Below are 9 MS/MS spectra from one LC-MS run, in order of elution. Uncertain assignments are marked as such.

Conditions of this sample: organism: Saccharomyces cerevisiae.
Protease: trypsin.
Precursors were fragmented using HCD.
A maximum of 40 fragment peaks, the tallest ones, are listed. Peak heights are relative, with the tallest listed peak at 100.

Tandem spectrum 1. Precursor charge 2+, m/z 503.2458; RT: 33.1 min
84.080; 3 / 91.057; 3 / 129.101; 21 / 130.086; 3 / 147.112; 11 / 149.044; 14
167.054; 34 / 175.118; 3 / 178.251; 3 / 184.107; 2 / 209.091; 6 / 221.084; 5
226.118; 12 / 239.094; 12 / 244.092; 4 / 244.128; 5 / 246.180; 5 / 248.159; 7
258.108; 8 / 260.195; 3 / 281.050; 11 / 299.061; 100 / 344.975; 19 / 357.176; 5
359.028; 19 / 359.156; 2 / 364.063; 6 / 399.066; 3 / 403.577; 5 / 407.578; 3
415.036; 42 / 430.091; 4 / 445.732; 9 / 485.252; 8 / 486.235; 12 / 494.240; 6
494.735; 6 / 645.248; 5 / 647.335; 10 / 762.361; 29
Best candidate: DKDGNDITK (very high)
PTMs: none; Precursor error: -0.4 ppm; Measured neutral mass: 1004.477 Da
Peak identities:
* 84.080 = imm. K-NH3
* 129.101 = y1-H2O
* 130.086 = y1-NH3
* 147.112 = y1
* 226.118 = b2-H2O
* 244.128 = b2
* 248.159 = y2
* 359.156 = b3
* 445.732 = y8++
* 494.240 = parent-H2O++
* 494.735 = parent-NH3++
* 645.248 = b6
* 647.335 = y6
* 762.361 = y7

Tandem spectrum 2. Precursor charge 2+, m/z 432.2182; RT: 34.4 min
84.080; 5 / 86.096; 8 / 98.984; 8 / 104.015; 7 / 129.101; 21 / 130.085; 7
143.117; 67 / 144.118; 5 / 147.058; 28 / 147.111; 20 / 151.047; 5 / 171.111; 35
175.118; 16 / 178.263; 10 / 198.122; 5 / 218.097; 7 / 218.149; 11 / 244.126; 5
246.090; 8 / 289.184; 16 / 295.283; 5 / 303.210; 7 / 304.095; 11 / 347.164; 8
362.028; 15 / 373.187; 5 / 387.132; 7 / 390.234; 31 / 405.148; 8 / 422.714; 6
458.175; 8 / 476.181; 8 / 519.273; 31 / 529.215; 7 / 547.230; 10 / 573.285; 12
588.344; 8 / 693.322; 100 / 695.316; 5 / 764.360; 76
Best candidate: VAC[+71.0371]ETAAK (high)
Measured neutral mass: 862.422 Da
Peak identities:
* 84.080 = imm. K-NH3
* 129.101 = y1-H2O
* 130.085 = y1-NH3
* 143.117 = a2
* 147.111 = y1
* 171.111 = b2
* 218.097 = internal AC[+71.0371]-CO
* 218.149 = y2
* 244.126 = internal TAA
* 246.090 = internal AC[+71.0371]
* 289.184 = y3
* 304.095 = internal C[+71.0371]E
* 347.164 = y6++
* 390.234 = y4
* 476.181 = internal AC[+71.0371]ET
* 519.273 = y5
* 693.322 = y6
* 764.360 = y7

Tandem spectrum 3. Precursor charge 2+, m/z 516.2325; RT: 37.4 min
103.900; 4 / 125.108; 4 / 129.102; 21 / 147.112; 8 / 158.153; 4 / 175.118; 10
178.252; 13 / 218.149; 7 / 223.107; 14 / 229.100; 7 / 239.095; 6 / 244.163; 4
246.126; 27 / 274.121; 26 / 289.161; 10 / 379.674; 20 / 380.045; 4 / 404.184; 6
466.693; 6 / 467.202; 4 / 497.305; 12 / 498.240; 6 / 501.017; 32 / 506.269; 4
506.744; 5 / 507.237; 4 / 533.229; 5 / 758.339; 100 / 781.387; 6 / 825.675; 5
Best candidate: VC[+71.0371]PQEDNR (high)
Measured neutral mass: 1030.450 Da
Peak identities:
* 175.118 = y1
* 246.126 = a2
* 274.121 = b2
* 289.161 = y2
* 379.674 = y6++
* 404.184 = y3
* 466.693 = y7++
* 533.229 = y4
* 758.339 = y6

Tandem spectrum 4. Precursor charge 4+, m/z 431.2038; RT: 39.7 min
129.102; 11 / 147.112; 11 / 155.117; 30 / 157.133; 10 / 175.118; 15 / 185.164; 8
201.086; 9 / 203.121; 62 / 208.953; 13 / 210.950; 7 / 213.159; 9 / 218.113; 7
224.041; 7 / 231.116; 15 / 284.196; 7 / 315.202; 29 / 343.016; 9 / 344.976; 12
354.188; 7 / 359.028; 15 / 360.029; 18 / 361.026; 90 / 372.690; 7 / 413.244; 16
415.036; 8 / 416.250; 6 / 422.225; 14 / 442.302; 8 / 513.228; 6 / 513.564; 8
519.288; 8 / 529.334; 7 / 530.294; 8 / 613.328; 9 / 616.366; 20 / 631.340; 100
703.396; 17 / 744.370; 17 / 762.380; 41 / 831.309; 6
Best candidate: ALERDEDADSTTKDR (high)
PTMs: none; Precursor error: -0.2 ppm; Measured neutral mass: 1720.786 Da
Peak identities:
* 157.133 = a2
* 175.118 = y1
* 354.188 = y6++
* 513.228 = y13+++
* 513.564 = y13+++ M+1
* 519.288 = y4

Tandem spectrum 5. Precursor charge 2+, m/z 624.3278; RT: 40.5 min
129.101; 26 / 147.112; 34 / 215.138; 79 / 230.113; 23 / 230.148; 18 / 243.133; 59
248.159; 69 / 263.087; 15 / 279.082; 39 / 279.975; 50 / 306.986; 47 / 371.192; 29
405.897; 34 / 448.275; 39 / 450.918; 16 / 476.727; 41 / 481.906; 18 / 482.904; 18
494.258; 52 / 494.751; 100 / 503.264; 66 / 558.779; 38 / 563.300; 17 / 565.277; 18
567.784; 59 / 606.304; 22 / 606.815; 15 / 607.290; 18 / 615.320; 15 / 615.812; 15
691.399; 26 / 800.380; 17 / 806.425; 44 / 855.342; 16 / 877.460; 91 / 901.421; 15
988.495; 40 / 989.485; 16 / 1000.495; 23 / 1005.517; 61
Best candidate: LEQADKDTVTK (very high)
PTMs: none; Precursor error: +0.4 ppm; Measured neutral mass: 1246.641 Da
Peak identities:
* 129.101 = y1-H2O
* 147.112 = y1
* 215.138 = a2
* 230.148 = y2-H2O
* 243.133 = b2
* 248.159 = y2
* 371.192 = b3
* 448.275 = y4
* 494.258 = y9-H2O++
* 494.751 = y9-NH3++
* 503.264 = y9++
* 558.779 = y10-H2O++
* 563.300 = y5
* 567.784 = y10++
* 615.320 = parent-H2O++
* 615.812 = parent-NH3++
* 691.399 = y6
* 800.380 = b7
* 806.425 = y7
* 877.460 = y8
* 901.421 = b8
* 988.495 = y9-NH3
* 1000.495 = b9
* 1005.517 = y9

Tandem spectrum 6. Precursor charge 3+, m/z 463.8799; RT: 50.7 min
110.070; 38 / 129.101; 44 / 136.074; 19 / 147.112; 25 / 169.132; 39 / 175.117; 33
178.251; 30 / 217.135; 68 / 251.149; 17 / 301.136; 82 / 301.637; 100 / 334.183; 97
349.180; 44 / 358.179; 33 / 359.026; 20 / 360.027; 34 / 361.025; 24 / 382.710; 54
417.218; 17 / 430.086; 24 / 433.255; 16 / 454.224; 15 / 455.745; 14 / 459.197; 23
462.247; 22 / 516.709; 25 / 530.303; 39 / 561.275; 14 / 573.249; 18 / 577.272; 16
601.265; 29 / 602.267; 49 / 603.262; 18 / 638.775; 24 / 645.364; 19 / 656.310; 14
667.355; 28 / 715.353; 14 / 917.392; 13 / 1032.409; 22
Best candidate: IMIDC[+71.0371]SHGNSNK (high)
Measured neutral mass: 1388.618 Da
Peak identities:
* 110.070 = imm. H
* 129.101 = y1-H2O
* 147.112 = y1
* 217.135 = a2
* 459.197 = y8++
* 516.709 = y9++
* 573.249 = y10++
* 638.775 = y11++
* 656.310 = y6
* 917.392 = y8
* 1032.409 = y9

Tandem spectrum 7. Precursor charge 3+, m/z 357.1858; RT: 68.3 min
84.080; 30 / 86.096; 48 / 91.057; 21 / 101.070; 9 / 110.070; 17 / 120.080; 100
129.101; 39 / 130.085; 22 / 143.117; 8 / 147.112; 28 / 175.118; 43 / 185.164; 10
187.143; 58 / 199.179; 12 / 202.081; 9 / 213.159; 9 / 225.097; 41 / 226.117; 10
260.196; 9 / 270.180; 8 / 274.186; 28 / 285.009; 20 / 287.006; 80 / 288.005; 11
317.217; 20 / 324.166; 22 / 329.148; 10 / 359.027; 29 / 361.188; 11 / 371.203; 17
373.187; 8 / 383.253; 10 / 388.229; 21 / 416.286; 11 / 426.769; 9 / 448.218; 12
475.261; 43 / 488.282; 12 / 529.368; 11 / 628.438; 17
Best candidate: DKFGFSNVR (very high)
PTMs: none; Precursor error: +0.3 ppm; Measured neutral mass: 1068.536 Da
Peak identities:
* 84.080 = imm. K-NH3
* 120.080 = imm. F
* 175.118 = y1
* 226.117 = b2-H2O
* 274.186 = y2
* 371.203 = y3-NH3
* 373.187 = b3-H2O
* 388.229 = y3
* 448.218 = b4
* 475.261 = y4

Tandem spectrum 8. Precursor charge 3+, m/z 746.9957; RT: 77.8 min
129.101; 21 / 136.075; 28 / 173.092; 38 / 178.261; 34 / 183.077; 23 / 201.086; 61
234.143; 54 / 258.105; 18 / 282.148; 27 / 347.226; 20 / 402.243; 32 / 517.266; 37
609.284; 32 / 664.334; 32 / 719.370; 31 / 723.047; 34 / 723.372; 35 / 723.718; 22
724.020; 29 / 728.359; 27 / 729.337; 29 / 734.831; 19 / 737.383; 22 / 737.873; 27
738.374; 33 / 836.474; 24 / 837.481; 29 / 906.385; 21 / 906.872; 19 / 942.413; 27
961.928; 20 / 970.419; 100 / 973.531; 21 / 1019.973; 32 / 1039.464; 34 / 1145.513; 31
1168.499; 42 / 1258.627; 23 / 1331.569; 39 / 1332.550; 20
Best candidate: EAVGAEVDHYESC[+71.0371]NFDINR (high)
Measured neutral mass: 2237.965 Da
Peak identities:
* 136.075 = imm. Y
* 173.092 = a2
* 183.077 = b2-H2O
* 201.086 = b2
* 282.148 = b3-H2O
* 402.243 = y3
* 517.266 = y4
* 664.334 = y5
* 734.831 = y11++
* 906.385 = y14++
* 970.419 = y16++
* 1039.464 = y8
* 1168.499 = y9
* 1331.569 = y10

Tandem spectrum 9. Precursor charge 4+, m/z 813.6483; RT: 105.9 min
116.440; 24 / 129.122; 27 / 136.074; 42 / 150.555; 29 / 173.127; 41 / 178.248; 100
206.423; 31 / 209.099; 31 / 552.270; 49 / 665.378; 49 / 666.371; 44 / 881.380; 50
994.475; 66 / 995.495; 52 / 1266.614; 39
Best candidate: HAPMISDEIYNIVMENKDTLNSAIVYDR (low)
Measured neutral mass: 3250.564 Da
Peak identities:
* 136.074 = imm. Y
* 552.270 = y4
* 881.380 = b8
* 994.475 = b9
* 1266.614 = y11